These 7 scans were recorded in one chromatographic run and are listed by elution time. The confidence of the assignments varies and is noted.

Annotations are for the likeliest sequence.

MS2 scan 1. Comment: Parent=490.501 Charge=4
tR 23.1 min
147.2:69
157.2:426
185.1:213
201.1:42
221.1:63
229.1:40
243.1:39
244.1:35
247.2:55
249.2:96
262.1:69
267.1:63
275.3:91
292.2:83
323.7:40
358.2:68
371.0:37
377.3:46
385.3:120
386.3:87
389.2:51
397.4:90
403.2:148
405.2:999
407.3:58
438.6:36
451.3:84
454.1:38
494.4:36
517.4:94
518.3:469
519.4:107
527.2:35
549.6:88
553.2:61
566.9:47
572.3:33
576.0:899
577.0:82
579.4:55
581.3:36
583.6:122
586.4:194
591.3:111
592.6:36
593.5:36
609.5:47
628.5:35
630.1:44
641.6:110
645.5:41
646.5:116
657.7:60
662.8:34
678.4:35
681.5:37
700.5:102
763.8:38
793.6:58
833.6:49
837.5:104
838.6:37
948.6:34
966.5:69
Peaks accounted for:
ion	m/z
y1 +K	147.2
y2 +Q	275.3
y3 +Q	403.2
y4 +N[Deamidated]	518.3
y5 +K	646.5
y6^2 +Y	405.2
y9^2 +LED	583.6
y10^2 +D	641.6
y13^3 +HKV	549.6
b2 +AL	185.1
b4 +EH	451.3
b5 +K	579.4
b6 +V	678.4
b7 +D	793.6
b7^2	397.4
b10^2 +LED	576.0
y3-H2O	385.3
a2	157.2
y4 isotope	519.4
Interpretation: ALEHKVDLEDYKN[Deamidated]QQK (high)
Neutral mass: 1957.975 Da

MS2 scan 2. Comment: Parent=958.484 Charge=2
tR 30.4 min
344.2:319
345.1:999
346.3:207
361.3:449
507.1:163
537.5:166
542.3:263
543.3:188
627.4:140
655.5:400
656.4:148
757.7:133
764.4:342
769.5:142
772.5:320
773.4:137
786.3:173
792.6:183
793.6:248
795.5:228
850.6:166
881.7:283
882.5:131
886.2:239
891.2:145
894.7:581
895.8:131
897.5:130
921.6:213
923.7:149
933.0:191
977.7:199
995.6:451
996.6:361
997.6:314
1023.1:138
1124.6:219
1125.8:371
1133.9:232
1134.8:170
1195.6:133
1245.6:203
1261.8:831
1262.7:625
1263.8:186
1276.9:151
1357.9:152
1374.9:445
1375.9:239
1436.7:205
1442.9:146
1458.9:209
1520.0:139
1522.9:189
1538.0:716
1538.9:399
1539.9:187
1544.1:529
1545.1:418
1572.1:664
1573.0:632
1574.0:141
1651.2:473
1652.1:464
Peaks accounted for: nothing assigned
Interpretation: not identified
Neutral mass: 1914.953 Da

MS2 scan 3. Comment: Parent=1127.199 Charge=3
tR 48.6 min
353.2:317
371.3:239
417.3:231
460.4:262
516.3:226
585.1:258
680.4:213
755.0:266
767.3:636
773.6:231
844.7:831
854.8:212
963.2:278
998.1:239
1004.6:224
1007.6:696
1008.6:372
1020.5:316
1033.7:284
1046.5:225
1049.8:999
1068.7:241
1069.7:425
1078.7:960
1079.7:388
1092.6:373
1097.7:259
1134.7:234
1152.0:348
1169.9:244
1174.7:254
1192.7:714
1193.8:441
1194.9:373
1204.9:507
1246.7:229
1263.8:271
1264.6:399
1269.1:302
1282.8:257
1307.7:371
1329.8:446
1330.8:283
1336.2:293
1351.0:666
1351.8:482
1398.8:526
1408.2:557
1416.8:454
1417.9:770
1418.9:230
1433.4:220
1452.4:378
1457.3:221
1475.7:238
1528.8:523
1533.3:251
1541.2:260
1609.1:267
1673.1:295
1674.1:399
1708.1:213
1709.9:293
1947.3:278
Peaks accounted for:
ion	m/z
y3 +SHK	371.3
y6 +C[Carbamidomethyl]E[Methyl]V	773.6
y7 +A	844.7
y8 +Y	1007.6
y9 +A	1078.7
y10 +N	1192.7
y11 +H	1329.8
y12 +S	1416.8
y14 +YQ	1708.1
y18^2	1049.8
y22^2	1263.8
y24^2 +SS	1351.0
b6	680.4
b7 +S	767.3
b10 +STL	1068.7
b11 +T	1169.9
b12 +L	1282.8
b16	1673.1
b21^2	1152.0
y10-H2O	1174.7
y14^2 or b8	854.8
y8 isotope	1008.6
y9 isotope	1079.7
y10 isotope	1193.8
y11 isotope	1330.8
Interpretation: KSTYSLSSTLTLSSSEYQSHNAYAC[Carbamidomethyl]E[Methyl]VSHK (high)
Protein: Ig-like domain-containing protein (JEQ12_013893, A0A836A6X3); Protein positions: 69-98; Neutral mass: 3378.575 Da

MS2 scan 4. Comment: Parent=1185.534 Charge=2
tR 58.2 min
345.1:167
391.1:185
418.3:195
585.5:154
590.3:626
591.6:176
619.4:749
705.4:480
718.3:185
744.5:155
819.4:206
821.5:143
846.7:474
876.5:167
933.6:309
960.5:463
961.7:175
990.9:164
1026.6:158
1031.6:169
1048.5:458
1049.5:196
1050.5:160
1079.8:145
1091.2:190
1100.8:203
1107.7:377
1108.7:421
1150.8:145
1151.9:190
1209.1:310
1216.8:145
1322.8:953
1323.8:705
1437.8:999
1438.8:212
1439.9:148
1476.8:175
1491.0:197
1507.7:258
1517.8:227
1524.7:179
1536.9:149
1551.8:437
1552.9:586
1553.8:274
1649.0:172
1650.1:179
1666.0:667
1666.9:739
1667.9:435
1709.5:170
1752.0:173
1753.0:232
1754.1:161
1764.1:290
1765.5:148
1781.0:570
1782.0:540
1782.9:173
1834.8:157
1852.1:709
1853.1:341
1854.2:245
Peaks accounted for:
ion	m/z
y5	619.4
y6 +V	718.3
y7 +Q	846.7
y8 +N	960.5
y9 +F	1107.7
y10 +T	1209.1
y11 +N	1322.8
y12 +D	1437.8
y13 +N	1551.8
y14 +N	1666.0
y15 +N[Deamidated]	1781.0
y16 +A	1852.1
y17^2 +K	990.9
b4	391.1
b6 +KA	590.3
b7 +N[Deamidated]	705.4
b8 +N	819.4
b9 +N	933.6
b10 +D	1048.5
b14	1524.7
b16 +QV	1752.0
b16^2	876.5
y16-NH3	1834.8
b10-NH3	1031.6
b14-NH3	1507.7
y8 isotope	961.7
b10 isotope	1049.5
y11 isotope	1323.8
y12 isotope	1438.8
y14 isotope	1666.9
b16 isotope	1753.0
y15 isotope	1782.0
y16 isotope	1853.1
Interpretation: GDFAKAN[Deamidated]NNDNTFNQVSEDLR (low) or GDFAKANN[Deamidated]NDNTFNQVSEDLR (low) or GDFAKANNN[Deamidated]DNTFNQVSEDLR (very low)
Positional isomers that this scan does not fully resolve.
Neutral mass: 2369.053 Da

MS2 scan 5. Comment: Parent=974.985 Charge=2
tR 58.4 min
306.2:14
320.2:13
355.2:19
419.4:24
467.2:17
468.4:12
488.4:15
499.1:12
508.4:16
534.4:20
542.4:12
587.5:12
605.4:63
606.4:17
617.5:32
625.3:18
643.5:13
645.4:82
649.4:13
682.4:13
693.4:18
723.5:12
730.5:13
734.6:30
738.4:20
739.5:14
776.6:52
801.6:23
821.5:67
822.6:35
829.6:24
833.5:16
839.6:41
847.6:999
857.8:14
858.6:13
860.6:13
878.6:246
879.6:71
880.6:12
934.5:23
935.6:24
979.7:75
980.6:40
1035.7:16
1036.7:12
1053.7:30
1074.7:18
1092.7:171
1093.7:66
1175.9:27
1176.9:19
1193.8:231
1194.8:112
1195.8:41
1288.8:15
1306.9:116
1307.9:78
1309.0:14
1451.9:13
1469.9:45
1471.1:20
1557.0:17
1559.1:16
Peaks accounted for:
ion	m/z
y3 +K[Carbamidomethyl]SK	419.4
y4 +W	605.4
y5 +E	734.6
y6 +S	821.5
y7 +G	878.6
y8 +T	979.7
y9 +L	1092.7
y10 +T	1193.8
y11 +L	1306.9
y12 +Y	1469.9
b7-H2O	738.4
b8-H2O	839.6
b10-H2O	1053.7
a8	829.6
y4 isotope	606.4
y7 isotope	879.6
y8 isotope	980.6
y9 isotope	1093.7
y10 isotope	1194.8
y11 isotope	1307.9
y12 isotope	1471.1
Interpretation: YAASSYLTLTGSEWK[Carbamidomethyl]SK (moderate) or YAASSYLTLTGSEWKSK[Carbamidomethyl] (very low)
Positional isomers that this scan does not fully resolve.
Neutral mass: 1947.955 Da

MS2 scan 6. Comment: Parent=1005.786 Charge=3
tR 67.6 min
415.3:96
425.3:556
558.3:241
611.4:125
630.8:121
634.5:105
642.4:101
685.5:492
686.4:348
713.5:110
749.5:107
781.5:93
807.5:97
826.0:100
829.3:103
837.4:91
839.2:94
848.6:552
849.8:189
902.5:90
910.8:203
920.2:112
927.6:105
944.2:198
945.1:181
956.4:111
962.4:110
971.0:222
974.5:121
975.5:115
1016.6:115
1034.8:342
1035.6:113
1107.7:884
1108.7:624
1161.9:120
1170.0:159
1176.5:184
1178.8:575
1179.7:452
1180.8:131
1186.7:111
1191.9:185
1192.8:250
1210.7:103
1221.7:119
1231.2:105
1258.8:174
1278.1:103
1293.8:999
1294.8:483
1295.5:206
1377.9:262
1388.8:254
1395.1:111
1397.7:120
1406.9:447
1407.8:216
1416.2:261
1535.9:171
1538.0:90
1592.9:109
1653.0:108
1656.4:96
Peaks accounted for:
ion	m/z
y3 +YSR	425.3
y5 +FL	685.5
y6 +Y	848.6
y9 +DGS	1107.7
y10 +A	1178.8
y12 +LD	1406.9
b8	1034.8
b10 +GT	1192.8
b24^2	1377.9
y12-H2O	1388.8
b5-NH3	611.4
b8-H2O	1016.6
b16-H2O^2	910.8
y11 or b11	1293.8
y6 isotope	849.8
y9 isotope	1108.7
y10 isotope	1179.7
y12 isotope	1407.8
Interpretation: [Carbamidomethyl]-QPESEDKYGTTTSQLDADGSYFLYSR (very low) or QPESEDK[Carbamidomethyl]YGTTTSQLDADGSYFLYSR (very low)
Positional isomers that this scan does not fully resolve.
Neutral mass: 3014.336 Da

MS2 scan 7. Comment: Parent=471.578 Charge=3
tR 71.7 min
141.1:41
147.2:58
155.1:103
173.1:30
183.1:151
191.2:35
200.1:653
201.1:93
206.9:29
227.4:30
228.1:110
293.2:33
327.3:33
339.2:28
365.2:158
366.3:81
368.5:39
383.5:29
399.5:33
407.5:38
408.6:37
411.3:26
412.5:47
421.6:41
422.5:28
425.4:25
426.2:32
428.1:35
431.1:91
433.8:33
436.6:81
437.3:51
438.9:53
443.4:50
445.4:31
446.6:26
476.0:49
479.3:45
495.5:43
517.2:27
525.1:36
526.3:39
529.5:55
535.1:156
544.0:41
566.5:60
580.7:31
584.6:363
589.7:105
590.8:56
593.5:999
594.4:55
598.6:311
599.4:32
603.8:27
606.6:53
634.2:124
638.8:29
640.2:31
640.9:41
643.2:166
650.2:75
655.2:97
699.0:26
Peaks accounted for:
ion	m/z
y1 +K	147.2
y3 +FA	365.2
y3^2	183.1
y10^2	593.5
b2 +NI	228.1
b3 +V	327.3
b10^2	598.6
b11^2 +A	634.2
a2 or y2-H2O	200.1
b10-H2O^2 or b10-NH3^2	589.7
Interpretation: NIVEILRGDFAK, carrying a calcium ion in place of two protons (+37.947 Da) at an undetermined site (high)
Neutral mass: 1411.712 Da

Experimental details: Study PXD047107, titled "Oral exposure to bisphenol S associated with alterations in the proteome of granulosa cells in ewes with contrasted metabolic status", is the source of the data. Taxon: Ovis aries. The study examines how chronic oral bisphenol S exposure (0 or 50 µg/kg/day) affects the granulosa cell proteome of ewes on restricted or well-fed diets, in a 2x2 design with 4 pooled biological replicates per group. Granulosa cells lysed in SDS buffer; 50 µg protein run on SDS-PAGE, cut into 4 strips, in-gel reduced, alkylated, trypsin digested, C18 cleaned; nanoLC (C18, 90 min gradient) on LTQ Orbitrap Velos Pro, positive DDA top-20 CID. Recorded for this sample: strain: Ile-de-France; material: granulosa cells from preovulatory follicles; fraction: gel band 3. Enzyme used for proteolysis: trypsin. The data come from LTQ Orbitrap Velos. Fragment tolerance: 0.5 m/z.